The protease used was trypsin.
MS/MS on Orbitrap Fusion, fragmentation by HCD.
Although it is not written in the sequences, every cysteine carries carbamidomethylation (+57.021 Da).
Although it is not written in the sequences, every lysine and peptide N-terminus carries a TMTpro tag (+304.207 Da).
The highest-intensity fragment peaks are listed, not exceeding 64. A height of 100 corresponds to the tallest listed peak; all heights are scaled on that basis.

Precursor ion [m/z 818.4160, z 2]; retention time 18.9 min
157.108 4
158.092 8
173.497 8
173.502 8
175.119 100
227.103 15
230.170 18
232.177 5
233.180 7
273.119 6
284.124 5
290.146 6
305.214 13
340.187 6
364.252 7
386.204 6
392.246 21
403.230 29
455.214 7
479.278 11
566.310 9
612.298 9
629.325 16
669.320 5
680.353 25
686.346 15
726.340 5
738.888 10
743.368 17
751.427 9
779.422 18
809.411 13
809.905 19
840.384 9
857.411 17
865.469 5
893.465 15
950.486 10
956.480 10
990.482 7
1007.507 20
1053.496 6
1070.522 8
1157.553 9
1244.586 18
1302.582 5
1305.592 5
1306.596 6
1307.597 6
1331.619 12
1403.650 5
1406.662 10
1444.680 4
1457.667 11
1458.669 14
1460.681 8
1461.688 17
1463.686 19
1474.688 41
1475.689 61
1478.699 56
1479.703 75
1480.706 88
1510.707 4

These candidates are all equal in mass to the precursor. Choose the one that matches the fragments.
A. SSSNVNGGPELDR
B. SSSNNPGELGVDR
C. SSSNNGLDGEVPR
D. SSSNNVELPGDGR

Answer: A
b and y ion matches: 19 for A, 11 for B, 10 for C and 12 for D.

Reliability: very strong, 99%
Annotated peaks: y1 = 175.119; y2 = 290.146; y3 = 403.230; y5 = 629.325; y6 = 686.346; y7 = 743.368; y8 = 857.411; y9 = 956.480; y10 = 1070.522; y11 = 1157.553; y12 = 1244.586; b1 = 392.246; b2 = 479.278; b3 = 566.310; b4 = 680.353; b5 = 779.422; b6 = 893.465; b7 = 950.486; b8 = 1007.507; y1-H2O = 157.108; y1-NH3 = 158.092; y2-NH3 = 273.119; y3-NH3 = 386.204; y5-NH3 = 612.298; y6-NH3 = 669.320; y7-NH3 = 726.340; y8-NH3 = 840.384; y10-NH3 = 1053.496; b8-NH3 = 990.482; b12-NH3 = 1444.680; a1 = 364.252; a5 = 751.427; a6 = 865.469; prec-H2O 2+ = 809.411; prec-NH3 2+ = 809.905; internal-PE = 227.103; internal-GPE = 284.124; internal-PEL = 340.187; internal-PELD = 455.214; intact tag = 305.214